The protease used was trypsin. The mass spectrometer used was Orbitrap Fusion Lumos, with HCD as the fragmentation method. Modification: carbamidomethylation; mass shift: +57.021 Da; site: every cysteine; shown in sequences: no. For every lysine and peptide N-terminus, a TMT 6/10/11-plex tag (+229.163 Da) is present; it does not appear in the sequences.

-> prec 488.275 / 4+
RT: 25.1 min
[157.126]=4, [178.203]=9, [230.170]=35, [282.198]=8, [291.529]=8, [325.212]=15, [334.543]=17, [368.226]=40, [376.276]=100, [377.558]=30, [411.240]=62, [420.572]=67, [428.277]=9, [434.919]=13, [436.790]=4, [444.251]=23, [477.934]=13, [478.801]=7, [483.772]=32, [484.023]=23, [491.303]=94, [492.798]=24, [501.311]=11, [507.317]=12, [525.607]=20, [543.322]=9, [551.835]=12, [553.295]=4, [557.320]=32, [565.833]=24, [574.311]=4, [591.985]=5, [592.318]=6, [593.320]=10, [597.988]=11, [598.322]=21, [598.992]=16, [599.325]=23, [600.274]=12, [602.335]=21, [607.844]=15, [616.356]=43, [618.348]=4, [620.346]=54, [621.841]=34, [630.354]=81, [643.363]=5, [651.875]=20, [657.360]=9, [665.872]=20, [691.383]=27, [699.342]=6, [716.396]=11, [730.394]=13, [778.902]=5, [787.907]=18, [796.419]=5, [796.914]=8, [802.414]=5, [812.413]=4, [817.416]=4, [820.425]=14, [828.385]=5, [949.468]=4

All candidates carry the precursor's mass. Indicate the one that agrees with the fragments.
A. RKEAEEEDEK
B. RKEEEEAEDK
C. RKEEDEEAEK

The answer is B, RKEEEEAEDK.

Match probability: 99%
Fragment ions:
y1	376.276
y2	491.303
y3	620.346
y4	691.383
y5	820.425
y6	949.468
b3(2+)	436.790
b3(3+)	291.529
b4(2+)	501.311
b4(3+)	334.543
b5(2+)	565.833
b5(3+)	377.558
b6(2+)	630.354
b6(3+)	420.572
b7(2+)	665.872
b7(3+)	444.251
b8(2+)	730.394
b9(2+)	787.907
b9(3+)	525.607
y3-H2O	602.335
y5-H2O	802.414
b3-NH3(2+)	428.277
b4-NH3(2+)	492.798
b5-NH3(2+)	557.320
b6-NH3(2+)	621.841
b7-NH3(2+)	657.360
b9-H2O(2+)	778.902
precursor-H2O(4+)	483.772
precursor-NH3(4+)	484.023
whole tag	230.170